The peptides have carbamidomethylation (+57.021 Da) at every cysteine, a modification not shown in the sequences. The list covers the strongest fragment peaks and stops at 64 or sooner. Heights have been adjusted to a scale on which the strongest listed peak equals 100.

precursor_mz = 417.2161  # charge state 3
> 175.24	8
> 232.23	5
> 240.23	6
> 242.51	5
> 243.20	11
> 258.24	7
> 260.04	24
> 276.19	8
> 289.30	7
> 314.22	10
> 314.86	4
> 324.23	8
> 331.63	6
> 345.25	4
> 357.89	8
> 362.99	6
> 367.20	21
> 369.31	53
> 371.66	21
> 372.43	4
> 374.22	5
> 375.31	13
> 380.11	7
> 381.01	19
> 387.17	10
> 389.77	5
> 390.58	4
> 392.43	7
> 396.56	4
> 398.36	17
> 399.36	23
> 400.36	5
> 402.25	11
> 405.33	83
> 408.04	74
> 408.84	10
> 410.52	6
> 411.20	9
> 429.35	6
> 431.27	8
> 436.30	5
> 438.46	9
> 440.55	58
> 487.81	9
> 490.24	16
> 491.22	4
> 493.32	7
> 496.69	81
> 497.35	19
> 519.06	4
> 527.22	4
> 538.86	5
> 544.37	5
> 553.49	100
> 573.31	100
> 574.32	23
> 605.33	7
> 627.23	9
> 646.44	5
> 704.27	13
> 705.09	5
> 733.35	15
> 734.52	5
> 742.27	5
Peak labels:
- y1, 175.24
- b3-H2O, 240.23
- b3, 258.24
- y5²⁺, 314.22
- y9³⁺, 369.31
- y6²⁺ or b7-H2O²⁺, 371.66
- y3, 375.31
- b7²⁺, 381.01
- b8²⁺, 438.46
- y7²⁺, 440.55
- y4, 490.24
- y4 iso1, 491.22
- y8²⁺, 496.69
- y9²⁺, 553.49
- y5, 627.23
Assignment: GSLIHDHDSIR, probability 99%
PTMs: none | Formula: C52H84N18O18 | Calculated monoisotopic mass: 1248.6211 Da | Explained intensity: 39% | Backbone bonds with an ion: 7 of 10 | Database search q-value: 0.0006 | Source protein: Uncharacterized protein (OsJ_19553, B9FLM3) | Residues: 206-216

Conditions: Sample organism: Oryza sativa. Sample details: material: undifferentiated cultured cells; extract: tryptic digest; fraction: IEF fraction 4. Enzyme: trypsin. Acquired on LTQ Orbitrap. Fragments were measured at unit resolution, so match them within 0.5 m/z.